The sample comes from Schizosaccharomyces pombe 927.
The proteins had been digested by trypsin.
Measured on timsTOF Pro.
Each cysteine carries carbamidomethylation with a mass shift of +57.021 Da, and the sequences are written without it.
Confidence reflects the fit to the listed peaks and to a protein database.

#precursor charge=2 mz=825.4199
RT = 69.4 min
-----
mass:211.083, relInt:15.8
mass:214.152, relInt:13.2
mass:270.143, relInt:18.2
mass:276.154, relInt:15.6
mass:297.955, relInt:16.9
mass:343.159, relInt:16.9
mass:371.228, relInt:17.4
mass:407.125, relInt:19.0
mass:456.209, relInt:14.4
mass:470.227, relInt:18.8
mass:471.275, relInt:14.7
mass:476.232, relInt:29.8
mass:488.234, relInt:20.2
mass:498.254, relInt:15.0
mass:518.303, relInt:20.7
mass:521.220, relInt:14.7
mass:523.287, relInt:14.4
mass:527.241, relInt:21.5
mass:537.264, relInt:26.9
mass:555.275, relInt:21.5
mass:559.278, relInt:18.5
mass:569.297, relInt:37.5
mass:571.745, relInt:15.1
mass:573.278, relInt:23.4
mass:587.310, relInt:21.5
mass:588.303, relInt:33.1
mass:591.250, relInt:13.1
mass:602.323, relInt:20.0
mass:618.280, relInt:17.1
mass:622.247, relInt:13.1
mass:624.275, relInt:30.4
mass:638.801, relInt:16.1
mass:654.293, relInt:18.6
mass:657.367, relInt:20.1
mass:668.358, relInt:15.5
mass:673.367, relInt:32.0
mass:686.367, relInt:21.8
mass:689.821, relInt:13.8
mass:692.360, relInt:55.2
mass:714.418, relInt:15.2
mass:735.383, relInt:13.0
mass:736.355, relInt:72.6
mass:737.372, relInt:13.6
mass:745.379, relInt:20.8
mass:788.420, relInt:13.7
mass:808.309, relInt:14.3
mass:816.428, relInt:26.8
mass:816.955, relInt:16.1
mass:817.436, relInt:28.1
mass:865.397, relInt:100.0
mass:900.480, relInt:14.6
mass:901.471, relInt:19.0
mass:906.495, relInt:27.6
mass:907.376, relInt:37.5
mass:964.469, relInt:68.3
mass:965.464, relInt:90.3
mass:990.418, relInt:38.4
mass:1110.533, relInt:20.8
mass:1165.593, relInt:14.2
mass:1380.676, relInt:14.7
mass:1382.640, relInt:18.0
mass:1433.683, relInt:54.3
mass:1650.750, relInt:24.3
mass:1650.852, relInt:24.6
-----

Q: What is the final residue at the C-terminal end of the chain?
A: Lysine, i.e. K.

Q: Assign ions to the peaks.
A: y7 (865.40); y6 (736.36); y8 (964.47); y13-H2O (1433.68); y4 (476.23); precursor-H2O(2+) (816.43); b6 (573.28); b7 (686.37); b6-H2O (555.28); b4 (371.23); y2 (276.15); b7-H2O (668.36); y12 (1380.68)

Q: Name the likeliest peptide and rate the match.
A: VVATDSIVELM(+15.99)EAEK (secure)

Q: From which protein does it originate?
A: NADPH--cytochrome P450 reductase (ccr1, P36587), residues 36 to 50.

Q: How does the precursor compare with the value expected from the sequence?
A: theoretical_mz=825.4188; error=+1.4 ppm.

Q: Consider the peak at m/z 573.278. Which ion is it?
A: m/z 573.278: b6, the first 6 residues (VVATDS), charge 1+.

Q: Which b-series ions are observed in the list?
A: b4, b6 and b7.